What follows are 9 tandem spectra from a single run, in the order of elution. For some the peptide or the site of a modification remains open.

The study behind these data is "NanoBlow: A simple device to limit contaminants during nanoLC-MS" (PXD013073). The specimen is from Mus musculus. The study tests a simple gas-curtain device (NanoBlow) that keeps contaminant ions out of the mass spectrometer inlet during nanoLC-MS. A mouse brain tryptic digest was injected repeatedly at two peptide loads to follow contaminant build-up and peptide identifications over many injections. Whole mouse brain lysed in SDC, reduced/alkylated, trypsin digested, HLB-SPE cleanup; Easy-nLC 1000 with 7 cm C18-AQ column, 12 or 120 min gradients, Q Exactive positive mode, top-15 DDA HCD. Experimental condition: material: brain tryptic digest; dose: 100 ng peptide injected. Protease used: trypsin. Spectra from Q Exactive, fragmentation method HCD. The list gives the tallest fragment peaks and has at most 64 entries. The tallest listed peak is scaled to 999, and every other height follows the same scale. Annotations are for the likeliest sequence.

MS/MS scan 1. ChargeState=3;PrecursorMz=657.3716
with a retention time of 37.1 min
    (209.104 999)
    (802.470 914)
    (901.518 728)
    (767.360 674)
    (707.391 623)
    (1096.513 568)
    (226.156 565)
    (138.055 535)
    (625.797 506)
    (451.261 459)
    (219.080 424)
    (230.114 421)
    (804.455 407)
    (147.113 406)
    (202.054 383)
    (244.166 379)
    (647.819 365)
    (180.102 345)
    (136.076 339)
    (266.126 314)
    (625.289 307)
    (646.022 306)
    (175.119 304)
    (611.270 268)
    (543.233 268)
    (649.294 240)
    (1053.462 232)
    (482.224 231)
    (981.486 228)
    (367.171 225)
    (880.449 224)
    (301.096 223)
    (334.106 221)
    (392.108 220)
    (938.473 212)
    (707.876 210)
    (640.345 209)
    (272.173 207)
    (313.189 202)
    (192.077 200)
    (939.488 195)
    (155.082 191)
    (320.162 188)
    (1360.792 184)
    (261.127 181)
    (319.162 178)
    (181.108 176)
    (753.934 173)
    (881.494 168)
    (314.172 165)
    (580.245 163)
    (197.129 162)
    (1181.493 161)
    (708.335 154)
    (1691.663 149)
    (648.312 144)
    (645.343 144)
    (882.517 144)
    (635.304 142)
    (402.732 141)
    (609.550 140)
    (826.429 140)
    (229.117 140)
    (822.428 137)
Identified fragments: y1 +K = 147.113 | y2 +P = 244.166 | y8 = 804.455 | y8²⁺ = 402.732 | y9 +P = 901.518 | y9²⁺ = 451.261 | y15²⁺ = 753.934 | y16²⁺ +P = 802.470 | y18²⁺ +GT = 881.494 | b2 +AH = 209.104 | b3 +G = 266.126 | b4 +T = 367.171 | y2-H2O = 226.156 | b9-H2O = 826.429 | a2 = 181.108 | int(SPK) = 313.189
Assignment: AHGTPPPVSPKPPPPPTAPK
Est. probability: 90%
Other possibilities: none found
Mass error: +7.3 ppm
Protein match: Caskin-1 (Caskin1, Q6P9K8)
Location: 1265-1284
Measured neutral mass: 1969.093 Da

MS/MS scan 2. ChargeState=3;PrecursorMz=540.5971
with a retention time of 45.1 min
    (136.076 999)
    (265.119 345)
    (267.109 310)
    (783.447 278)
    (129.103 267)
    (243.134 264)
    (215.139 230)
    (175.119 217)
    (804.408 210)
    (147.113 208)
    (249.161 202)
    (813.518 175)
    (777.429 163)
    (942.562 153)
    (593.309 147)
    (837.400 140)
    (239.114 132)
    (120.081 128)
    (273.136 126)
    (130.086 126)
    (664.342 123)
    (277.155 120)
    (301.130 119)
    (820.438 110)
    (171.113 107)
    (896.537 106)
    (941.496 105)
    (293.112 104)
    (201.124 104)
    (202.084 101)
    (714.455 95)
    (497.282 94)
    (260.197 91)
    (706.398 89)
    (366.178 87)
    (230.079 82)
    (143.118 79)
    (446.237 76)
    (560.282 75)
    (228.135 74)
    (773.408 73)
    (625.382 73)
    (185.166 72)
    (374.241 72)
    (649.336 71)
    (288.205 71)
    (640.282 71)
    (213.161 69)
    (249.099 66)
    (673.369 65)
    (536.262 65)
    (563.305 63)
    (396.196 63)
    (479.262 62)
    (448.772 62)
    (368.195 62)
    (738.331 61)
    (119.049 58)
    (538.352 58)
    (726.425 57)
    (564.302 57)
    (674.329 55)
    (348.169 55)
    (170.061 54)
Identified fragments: y1 +R = 175.119 | y2 +L = 288.205 | y4 +HL = 538.352 | y5 +S = 625.382 | y6 +T = 726.425 | y7 +G = 783.447 | y8 +L = 896.537 | y8²⁺ = 448.772 | y10²⁺ +NN[Deamidated] = 563.305 | y12²⁺ +DS = 664.342 | b2 +YE = 293.112 | y9-H2O²⁺ = 497.282 | a2 = 265.119 | immonium Y = 136.076
Assignment: YEDSNN[Deamidated]LGTSHLLR
Est. probability: 55%
Other possibilities: YEDSN[Deamidated]NLGTSHLLR, 40%
Protein match: Cytochrome b-c1 complex subunit 2, mitochondrial (Uqcrc2, Q9DB77)
Location: 71-84
Measured neutral mass: 1618.769 Da

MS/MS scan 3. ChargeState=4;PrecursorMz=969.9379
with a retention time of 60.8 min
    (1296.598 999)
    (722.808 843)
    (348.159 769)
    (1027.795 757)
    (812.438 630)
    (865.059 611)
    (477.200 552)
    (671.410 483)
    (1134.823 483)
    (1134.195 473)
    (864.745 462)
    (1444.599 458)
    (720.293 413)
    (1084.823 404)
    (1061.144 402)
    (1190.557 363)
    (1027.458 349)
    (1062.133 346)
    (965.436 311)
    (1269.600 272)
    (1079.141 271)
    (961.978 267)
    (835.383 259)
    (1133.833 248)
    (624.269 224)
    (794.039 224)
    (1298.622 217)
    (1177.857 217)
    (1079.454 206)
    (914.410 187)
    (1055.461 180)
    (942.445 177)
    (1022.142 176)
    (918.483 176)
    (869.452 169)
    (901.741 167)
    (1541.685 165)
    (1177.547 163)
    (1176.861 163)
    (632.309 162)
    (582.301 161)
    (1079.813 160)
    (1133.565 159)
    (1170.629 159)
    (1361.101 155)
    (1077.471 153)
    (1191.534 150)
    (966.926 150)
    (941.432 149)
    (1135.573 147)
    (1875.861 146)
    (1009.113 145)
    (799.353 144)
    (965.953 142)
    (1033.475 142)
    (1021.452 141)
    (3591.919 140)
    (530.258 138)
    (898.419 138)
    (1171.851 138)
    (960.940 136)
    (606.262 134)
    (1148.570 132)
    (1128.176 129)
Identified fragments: y5 = 720.293 | y12 = 1444.599 | y12²⁺ = 722.808 | y14²⁺ +PK = 835.383 | y16²⁺ +GT = 914.410 | y18²⁺ +HT = 1033.475 | y22²⁺ = 1190.557 | y22³⁺ = 794.039 | y24²⁺ +PN[Deamidated] = 1296.598 | y24³⁺ = 864.745 | y29³⁺ = 1027.458 | y30³⁺ +T = 1061.144 | y31³⁺ +A = 1084.823 | y32³⁺ +F = 1133.833 | y33³⁺ +E = 1176.861 | b3 +M[Oxidation]SL = 348.159 | b4 +E = 477.200 | b5 +F = 624.269 | b5-H2O = 606.262 | precursor-NH3⁴⁺ = 965.436 | y29³⁺+i = 1027.795
Assignment: M[Oxidation]SLEFATGDSTQPN[Deamidated]GGLSHTGTPKPPGVQMDQPC[Carbamidomethyl]C[Carbamidomethyl]R selected as M+1
Est. probability: 90%
Other possibilities: none found
Protein match: Endophilin-A1 (Sh3gl2, Q62420)
Location: 261-296
Measured neutral mass: 3875.722 Da (M+1 peak)

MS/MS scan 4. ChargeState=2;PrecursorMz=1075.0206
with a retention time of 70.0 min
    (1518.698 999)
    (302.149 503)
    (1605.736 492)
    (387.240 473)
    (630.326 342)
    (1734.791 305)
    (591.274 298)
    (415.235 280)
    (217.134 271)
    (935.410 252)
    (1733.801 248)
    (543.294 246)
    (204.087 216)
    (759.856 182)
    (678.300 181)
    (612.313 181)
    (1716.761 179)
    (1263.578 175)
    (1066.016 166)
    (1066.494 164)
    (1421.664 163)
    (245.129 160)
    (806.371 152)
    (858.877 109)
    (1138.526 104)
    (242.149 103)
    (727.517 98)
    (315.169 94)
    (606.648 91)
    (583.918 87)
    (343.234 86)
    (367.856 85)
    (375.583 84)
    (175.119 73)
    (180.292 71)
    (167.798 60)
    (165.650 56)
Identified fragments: y1 +R = 175.119 | y5 = 591.274 | y6 +S = 678.300 | y7 +Q = 806.371 | y8 +E = 935.410 | y11 +SQI = 1263.578 | y13 +GT = 1421.664 | y14 +P = 1518.698 | y14²⁺ = 759.856 | y15 +S = 1605.736 | y16 +Q = 1733.801 | b2 +PF = 245.129 | b3 +G = 302.149 | b4 +I = 415.235 | b5 +Q = 543.294 | b6 +S = 630.326 | y16-NH3 = 1716.761 | b6-H2O = 612.313 | a2 = 217.134 | a4 = 387.240 | int(IQ) = 242.149 | y16+i = 1734.791
Assignment: PFGIQSPGTSQIEQSPMMGR selected as M+1
Est. probability: 90%
Other possibilities: none found
Measured neutral mass: 2148.027 Da (M+1 peak)

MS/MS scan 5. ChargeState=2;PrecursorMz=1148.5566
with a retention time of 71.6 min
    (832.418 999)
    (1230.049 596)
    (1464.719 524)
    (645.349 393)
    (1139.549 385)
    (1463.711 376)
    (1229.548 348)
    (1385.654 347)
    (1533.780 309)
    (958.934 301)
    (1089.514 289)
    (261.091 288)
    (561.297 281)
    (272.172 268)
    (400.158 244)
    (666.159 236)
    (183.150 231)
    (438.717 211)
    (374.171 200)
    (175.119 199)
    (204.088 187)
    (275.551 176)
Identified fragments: nothing assigned
Assignment: unassigned
Measured neutral mass: 2295.099 Da

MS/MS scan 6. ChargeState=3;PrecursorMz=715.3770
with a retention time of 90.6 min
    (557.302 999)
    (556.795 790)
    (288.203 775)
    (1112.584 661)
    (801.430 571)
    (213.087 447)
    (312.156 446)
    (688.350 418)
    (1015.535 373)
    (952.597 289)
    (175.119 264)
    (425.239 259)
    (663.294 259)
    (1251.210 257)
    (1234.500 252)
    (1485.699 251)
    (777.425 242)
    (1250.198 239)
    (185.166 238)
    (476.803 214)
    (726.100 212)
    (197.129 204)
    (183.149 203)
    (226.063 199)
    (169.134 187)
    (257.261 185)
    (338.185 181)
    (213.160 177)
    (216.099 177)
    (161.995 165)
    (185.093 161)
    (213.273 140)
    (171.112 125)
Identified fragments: y1 +R = 175.119 | y2 +Y = 338.185 | y5²⁺ +DGL = 312.156 | y17²⁺ = 1015.535 | b9 = 1112.584 | b9²⁺ = 556.795 | a2 = 183.149 | b9²⁺+i = 557.302
Assignment: LPPSQRRNYSHALDGLYR selected as M+1
Est. probability: 20%
Other possibilities: LRERMDAQEETAAEILLR, 15%
Measured neutral mass: 2143.109 Da (M+1 peak)

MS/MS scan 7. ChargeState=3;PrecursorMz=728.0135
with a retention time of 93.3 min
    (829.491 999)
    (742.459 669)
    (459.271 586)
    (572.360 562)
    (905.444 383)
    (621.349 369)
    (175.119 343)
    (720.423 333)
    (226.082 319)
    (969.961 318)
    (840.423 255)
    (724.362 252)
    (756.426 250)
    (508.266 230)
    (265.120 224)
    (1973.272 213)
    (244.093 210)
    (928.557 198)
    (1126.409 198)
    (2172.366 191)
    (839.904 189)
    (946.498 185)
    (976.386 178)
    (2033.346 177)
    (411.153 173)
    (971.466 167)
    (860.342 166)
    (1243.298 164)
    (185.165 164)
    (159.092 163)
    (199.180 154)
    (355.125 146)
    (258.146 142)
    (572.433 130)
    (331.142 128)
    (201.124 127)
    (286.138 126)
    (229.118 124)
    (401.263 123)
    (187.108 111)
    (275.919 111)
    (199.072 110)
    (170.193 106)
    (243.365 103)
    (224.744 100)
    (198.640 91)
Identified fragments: y1 +R = 175.119 | y4 +GNL = 459.271 | y5 +I = 572.360 | y7 +GI = 742.459 | y8 +S = 829.491 | y9 +V = 928.557 | y16²⁺ = 905.444 | y17²⁺ +E = 969.961 | b2 +EN = 244.093 | b9 = 1126.409 | b2-H2O = 226.082 | b3-H2O = 355.125 | int(VS) = 187.108 | int(SGI) = 258.146
Assignment: ENEMDENLEQVSGIIGNLR and a sodium ion in place of a proton (+21.982 Da), position not fixed by the fragments
Est. probability: 90%
Other possibilities: none found
Protein match: Synaptosomal-associated protein 25 (Snap25, P60879)
Location: 143-161
Measured neutral mass: 2181.019 Da

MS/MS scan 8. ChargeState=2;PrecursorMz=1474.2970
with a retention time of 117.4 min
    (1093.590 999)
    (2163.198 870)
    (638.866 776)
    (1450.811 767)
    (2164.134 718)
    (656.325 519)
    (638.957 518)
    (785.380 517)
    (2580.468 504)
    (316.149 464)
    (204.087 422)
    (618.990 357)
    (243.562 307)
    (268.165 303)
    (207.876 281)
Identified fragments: y6 = 656.325 | y10 = 1093.590 | y13 +PFI = 1450.811 | b9 = 785.380 | int(GIP) = 268.165
Assignment: GGQAVDSGIPLLSVSDPFIPLQVPDAPEK selected as M+1
Est. probability: 60%
Other possibilities: none found
Measured neutral mass: 2946.579 Da (M+1 peak)

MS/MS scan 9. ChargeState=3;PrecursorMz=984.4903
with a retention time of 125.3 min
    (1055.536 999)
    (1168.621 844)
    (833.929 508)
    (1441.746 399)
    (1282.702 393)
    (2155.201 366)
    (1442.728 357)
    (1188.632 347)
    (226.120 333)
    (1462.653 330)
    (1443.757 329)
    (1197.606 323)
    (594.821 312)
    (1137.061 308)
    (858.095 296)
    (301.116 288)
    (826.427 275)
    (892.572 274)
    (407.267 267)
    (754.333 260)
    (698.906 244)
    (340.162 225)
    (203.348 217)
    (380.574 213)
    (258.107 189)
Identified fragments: y10 = 1188.632 | y10²⁺ = 594.821 | y14²⁺ = 833.929 | y21²⁺ = 1197.606
Assignment: AEAHFSLVHYAGTVDYNITGWLDKNK selected as M+2
Est. probability: 55%
Other possibilities: none found
Measured neutral mass: 2950.449 Da (M+2 peak)